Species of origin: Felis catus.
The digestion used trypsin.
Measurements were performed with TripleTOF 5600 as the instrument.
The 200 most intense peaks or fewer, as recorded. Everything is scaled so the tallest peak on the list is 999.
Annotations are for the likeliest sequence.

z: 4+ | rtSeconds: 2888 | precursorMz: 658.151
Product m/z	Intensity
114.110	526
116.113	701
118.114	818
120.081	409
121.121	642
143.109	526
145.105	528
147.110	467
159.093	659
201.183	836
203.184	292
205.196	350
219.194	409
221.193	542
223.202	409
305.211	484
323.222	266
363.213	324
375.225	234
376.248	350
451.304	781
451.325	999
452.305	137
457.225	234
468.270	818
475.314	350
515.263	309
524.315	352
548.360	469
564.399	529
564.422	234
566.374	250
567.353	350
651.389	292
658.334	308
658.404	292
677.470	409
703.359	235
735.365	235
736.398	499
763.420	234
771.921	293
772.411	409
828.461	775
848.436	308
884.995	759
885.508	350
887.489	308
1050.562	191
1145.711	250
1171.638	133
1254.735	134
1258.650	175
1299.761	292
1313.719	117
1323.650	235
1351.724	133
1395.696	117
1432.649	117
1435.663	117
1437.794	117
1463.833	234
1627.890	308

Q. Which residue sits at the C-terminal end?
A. K = lysine.

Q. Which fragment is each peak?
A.
y1 +K[iTRAQ8plex]: 451.325
y2 +L: 564.399
y3 +L: 677.470
b1 +[iTRAQ8plex]-Y: 468.270
b2 +V: 567.353
b8(2+): 771.921
b9(2+) +L: 828.461
b10(2+) +L: 884.995
b8-NH3(2+): 763.420
intact tag: 305.211
reporter: 114.110
reporter: 116.113
reporter: 118.114
reporter: 121.121

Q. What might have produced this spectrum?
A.
1. [iTRAQ8plex]-YVEDGK[iTRAQ8plex]NQLLLALLK[iTRAQ8plex] - very strong

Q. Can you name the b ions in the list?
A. b1, b2, b8, b9 and b10.

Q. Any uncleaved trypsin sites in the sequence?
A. Number missed: 1, directly after K6.

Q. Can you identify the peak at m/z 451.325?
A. The peak at m/z 451.325 is the ion y1, which here means the last residue (K), charge 1+.

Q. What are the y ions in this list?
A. y1, y2 and y3.